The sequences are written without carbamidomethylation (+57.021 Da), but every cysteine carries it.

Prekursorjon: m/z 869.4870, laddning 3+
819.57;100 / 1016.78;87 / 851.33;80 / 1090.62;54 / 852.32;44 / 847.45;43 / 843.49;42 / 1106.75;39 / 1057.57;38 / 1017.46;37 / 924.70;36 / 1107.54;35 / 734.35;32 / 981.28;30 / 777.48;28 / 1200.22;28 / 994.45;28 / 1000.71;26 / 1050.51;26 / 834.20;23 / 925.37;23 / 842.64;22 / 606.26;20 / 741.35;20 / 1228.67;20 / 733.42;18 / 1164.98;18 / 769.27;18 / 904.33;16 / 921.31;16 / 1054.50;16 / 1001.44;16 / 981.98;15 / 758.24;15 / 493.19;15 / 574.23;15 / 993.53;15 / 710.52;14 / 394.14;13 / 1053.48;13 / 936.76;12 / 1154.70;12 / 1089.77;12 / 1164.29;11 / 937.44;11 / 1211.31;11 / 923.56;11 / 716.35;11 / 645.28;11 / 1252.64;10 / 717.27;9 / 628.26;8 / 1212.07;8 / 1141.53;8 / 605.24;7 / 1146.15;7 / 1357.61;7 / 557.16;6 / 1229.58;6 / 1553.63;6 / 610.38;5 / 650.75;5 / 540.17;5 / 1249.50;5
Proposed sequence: LANQFAIYK(+4)PVTDFFLQLVDAGK(+4) [0.99]
Modifications: a SILAC label on K9 and a SILAC label on K23
Calculated mass: 2605.4396 Da
Share of listed intensity explained: 55%
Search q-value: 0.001
Protein: Leucine-rich PPR motif-containing protein, mitochondrial (LRPPRC, P42704)
Position in protein: 1244-1266
Residues whose order the peaks leave open: L1-N3, P10-V11, T12-D13
Matched peaks:
394.14	y4
493.19	y5
557.16	b5-NH3
574.23	b5
606.26	y6
628.26	b6-NH3
645.28	b6
716.35	y7-H2O
733.42	b13++
734.35	y7
741.35	b7-NH3
758.24	b7
777.48	y14++
843.49	y15++
847.45	y8
904.33	b8-NH3
921.31	b8
924.70	y16++
936.76	b16++
981.98	y17++
994.45	y9
1001.44	b17++
1016.78	y18++
1053.48	b9
1057.57	b18++
1090.62	y19++
1106.75	b19++
1141.53	y10
1154.70	y20++
1164.98	b20++
1200.22	b21++
1228.67	b22++
1249.50	b11
1357.61	y12
1553.63	y14

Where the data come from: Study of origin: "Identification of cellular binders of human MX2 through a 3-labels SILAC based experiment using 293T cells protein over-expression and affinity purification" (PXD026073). Sample organism: Homo sapiens. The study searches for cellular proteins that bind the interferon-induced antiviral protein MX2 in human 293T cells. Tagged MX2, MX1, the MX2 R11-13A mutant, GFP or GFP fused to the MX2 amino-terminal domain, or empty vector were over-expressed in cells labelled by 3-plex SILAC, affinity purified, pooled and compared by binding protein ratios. Sample details: strain: 293T; material: cell lysate; extract: streptavidin affinity purification. enzyme=trypsin. Acquisition instrument: LTQ Orbitrap Velos. Fragment tolerance: 0.5 m/z.